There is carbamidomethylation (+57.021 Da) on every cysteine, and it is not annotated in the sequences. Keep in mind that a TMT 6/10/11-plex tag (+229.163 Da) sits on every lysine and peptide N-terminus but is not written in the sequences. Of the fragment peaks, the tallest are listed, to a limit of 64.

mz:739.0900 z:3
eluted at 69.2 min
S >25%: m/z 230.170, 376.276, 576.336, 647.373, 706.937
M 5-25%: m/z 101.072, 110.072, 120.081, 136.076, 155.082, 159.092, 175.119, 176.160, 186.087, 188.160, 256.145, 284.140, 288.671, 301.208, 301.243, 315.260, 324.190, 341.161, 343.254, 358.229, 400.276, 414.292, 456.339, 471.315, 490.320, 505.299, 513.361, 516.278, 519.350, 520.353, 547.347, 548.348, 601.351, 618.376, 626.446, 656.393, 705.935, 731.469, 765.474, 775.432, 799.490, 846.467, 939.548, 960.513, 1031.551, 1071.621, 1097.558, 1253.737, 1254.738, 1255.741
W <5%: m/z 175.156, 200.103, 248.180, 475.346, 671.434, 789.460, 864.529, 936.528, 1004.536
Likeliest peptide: QFAAQANAIGPWIQNK [firm]
Mods: only the fixed ones | Chemical formula: C96[13C]8H161N25[15N]2O26 | Bonds covered: 13 of 15 | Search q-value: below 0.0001 | From protein: Alpha-actinin-2 (Actn2, Q9JI91) | Neutral mass: 2214.248 Da | Stretches of unproven order: G10-W12
Peak assignments:
101.07 → immonium Q
120.08 → immonium F
159.09 → immonium W
230.17 → tag ion
341.16 → internal GPW
358.23 → b1+
376.28 → y1+
490.32 → y2+
505.30 → b2+
576.34 → b3+
601.35 → y3-NH3+
618.38 → y3+
647.37 → b4+
731.47 → y4+
775.43 → b5+
846.47 → b6+
960.51 → b7+
1031.55 → b8+
1071.62 → y7+
1255.74 → y9+

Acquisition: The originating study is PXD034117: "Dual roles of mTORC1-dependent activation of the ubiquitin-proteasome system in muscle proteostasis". Sample species: Mus musculus. Conditions of this sample: material: skeletal muscle. Peptides were produced with trypsin as the protease. Data acquired on Q Exactive HF.